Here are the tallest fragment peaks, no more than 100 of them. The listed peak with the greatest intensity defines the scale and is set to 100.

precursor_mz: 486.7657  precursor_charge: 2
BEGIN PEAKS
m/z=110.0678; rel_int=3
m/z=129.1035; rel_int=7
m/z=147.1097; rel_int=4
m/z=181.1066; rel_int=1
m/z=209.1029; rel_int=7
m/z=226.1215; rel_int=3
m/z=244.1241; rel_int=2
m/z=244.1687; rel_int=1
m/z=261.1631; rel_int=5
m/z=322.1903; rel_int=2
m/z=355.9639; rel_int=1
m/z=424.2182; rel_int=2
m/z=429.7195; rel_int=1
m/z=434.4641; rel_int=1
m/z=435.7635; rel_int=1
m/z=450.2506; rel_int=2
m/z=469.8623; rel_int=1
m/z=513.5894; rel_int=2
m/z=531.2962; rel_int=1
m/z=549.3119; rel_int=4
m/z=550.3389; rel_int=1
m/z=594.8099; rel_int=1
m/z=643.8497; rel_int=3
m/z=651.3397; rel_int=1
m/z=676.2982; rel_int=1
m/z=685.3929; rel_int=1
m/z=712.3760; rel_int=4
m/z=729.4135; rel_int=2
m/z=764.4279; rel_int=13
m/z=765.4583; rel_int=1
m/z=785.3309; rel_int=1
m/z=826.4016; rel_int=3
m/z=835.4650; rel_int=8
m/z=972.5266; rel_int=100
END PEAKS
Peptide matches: {"HALQVYNK": "near certain, 99%"}
PTMs: none | Calculated monoisotopic mass: 971.5189 Da | Bond coverage: 5 of 7 | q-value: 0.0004 | Precursor neutral mass: 971.517 Da | Order taken from the database: Q4-V5, N7-K8
Annotation: p at 972.5266, y6 at 764.4279, y7 at 835.4650, b2 at 209.1029, y1-H2O at 129.1035, b5 at 549.3119, b6 at 712.3760, b3 at 322.1903, y3 at 424.2182, a2 at 181.1066, y5 at 651.3397

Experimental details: Conditions of this sample: organism: Schwanniomyces etchellsii; strain: CECT 11406; material: yeast cells. The enzyme used for digestion was trypsin. For these measurements the instrument was TripleTOF 6600+.